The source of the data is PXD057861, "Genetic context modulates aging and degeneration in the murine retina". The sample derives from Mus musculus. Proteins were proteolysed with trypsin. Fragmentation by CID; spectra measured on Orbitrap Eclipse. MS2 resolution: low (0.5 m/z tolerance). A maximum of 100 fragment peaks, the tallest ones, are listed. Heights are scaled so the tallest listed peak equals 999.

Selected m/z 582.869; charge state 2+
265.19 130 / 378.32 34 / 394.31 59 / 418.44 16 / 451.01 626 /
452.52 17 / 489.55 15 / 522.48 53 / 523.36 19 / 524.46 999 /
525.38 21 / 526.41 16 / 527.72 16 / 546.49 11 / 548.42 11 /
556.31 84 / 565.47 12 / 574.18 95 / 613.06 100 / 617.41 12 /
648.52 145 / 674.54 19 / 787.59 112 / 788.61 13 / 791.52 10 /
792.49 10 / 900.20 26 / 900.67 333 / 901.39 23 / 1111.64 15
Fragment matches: 265.19 y2 +FV; 378.32 y3 +L; 674.54 b5; 787.59 b6 +L; 900.67 b7 +L; 574.18 parent-H2O^2+; 788.61 b6 M+1
Sequences that fit:
- [TMTpro]-IAGAGLLFV (prob. 99%)
Mods: a TMTpro tag on the N-terminus; Monoisotopic mass: 1163.7239 Da; Bond coverage: 3 of 8; Taxon: Mus musculus; Precursor neutral mass: 1163.723 Da; Stretches of unproven order: I1-G5, F8-V9